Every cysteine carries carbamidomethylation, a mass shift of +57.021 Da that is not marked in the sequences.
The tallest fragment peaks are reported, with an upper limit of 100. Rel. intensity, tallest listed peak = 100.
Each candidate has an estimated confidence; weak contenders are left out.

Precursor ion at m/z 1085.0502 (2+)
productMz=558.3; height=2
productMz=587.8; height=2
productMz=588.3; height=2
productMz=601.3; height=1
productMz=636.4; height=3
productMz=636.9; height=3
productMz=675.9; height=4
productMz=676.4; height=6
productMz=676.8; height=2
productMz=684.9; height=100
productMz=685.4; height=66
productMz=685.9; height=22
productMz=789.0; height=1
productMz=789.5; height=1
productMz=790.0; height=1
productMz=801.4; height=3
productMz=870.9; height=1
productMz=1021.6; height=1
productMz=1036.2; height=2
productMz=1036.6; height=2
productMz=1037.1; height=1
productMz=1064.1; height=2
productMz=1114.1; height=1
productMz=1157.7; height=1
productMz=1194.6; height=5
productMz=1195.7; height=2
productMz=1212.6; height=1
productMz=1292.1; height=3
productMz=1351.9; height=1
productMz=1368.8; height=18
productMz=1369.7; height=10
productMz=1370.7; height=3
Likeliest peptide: SILDEQDPPPLSSFPGASRR
Confidence: probable
PTMs: none; Formula: C94H149N27O32; Monoisotopic mass: 2168.0862 Da; Taxon: Acidithiobacillus caldus; Neutral mass: 2168.086 Da; Order taken from the database: S1-D7, P10-R20
Marked peaks: 588.3 (y11++), 636.4 (y12++), 1368.8 (y13), 684.9 (y13++), 801.4 (b7), 675.9 (y13-H2O++), 1369.7 (y13 isotope)

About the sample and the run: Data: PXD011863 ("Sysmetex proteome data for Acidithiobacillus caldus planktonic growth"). The sample originates from Acidithiobacillus caldus. Conditions of this sample: material: planktonic cells. Protein cleavage by trypsin. MS/MS acquired on LTQ Orbitrap Elite. Low-resolution MS/MS; allow 0.5 m/z on fragment masses.